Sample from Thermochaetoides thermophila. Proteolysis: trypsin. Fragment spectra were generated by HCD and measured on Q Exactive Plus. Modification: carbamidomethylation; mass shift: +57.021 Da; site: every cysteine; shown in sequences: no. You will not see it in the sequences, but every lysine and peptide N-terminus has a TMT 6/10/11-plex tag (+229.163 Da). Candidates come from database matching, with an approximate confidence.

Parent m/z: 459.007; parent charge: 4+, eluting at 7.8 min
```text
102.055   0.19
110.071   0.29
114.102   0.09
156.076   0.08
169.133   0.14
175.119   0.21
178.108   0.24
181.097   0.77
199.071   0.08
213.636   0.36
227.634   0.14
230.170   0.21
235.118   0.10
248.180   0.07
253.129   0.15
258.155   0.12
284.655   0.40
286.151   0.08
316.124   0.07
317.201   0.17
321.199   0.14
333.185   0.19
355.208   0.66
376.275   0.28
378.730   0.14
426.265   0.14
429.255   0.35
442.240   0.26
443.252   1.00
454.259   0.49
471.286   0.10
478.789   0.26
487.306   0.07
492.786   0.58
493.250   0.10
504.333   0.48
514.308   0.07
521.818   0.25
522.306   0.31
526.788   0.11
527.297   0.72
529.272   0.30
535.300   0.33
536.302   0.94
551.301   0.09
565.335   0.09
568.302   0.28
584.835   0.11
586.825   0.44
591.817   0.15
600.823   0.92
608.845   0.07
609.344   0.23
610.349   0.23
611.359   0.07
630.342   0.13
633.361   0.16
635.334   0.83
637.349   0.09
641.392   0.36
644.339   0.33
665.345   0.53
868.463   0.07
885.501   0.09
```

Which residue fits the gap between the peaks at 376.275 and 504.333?
A gap of 128.058 fits glutamine (Q), residue mass 128.059.

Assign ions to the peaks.
mz,ion
110.071,imm(H)
227.634,b2^2
230.170,tag ion
284.655,b3^2
316.124,int SNN
317.201,b1
321.199,y3^2
333.185,b4^2
376.275,y1
426.265,a2
454.259,b2
487.306,y2-17
493.250,int NLHQ
504.333,y2
526.788,y7-17^2
535.300,y7^2
568.302,b3
584.835,y8^2
633.361,y9^2
641.392,y3

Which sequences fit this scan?
- SHNPVSNNLHQK 99%

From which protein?
Glucose-6-phosphate isomerase (CTHT_0035120, G0S6P5, Chaetomium thermophilum), residues 423 to 434.

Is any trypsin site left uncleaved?
The peptide contains none.